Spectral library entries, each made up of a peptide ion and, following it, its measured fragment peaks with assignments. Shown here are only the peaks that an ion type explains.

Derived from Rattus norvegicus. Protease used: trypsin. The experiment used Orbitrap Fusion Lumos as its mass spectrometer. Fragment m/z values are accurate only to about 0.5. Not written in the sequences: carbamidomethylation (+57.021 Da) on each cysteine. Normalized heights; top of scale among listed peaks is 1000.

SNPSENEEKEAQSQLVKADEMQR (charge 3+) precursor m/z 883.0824
[563.4, 123][y4] [749.4, 110][y6] [816.3, 1000][y21+++] [817.0, 736][y14++] [836.4, 100][b15++]
[945.6, 60][y16++] [976.5, 96][y8] [1043.2, 70][b19++] [1067.3, 196][y18++] [1131.9, 66][y19++]
[1175.4, 81][y20++] [1223.9, 297][y21++]
Est. probability: 99%

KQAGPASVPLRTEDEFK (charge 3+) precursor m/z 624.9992
[294.2, 223][y2] [405.3, 116][y3-H2O] [423.3, 166][y3] [567.9, 165][y9++] [582.6, 141][y16+++]
[660.9, 103][y11++] [726.2, 455][b14++] [745.2, 149][y13++] [773.7, 206][y14++] [790.7, 675][b15++]
[809.2, 907][y15++] [864.4, 641][b16++] [873.2, 1000][y16++]
Est. probability: 99%

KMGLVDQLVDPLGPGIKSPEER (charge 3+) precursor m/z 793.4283
[304.3, 86][y2] [535.4, 120][y10++] [617.4, 95][y5] [640.6, 1000][y12++] [698.2, 78][y13++]
[745.6, 92][y6] [747.6, 91][y14++] [772.4, 50][b7] [868.3, 112][y16++] [925.7, 163][y17++]
[975.2, 90][y18++] [984.5, 47][b9] [1012.5, 79][y9] [1038.4, 214][b20++] [1060.3, 128][y20++]
[1069.6, 68][y10] [1099.7, 378][b10] [1100.6, 254][b10 13C] [1125.9, 230][y21++] [1279.8, 57][y12]
[1309.9, 55][b12]
Est. probability: 99%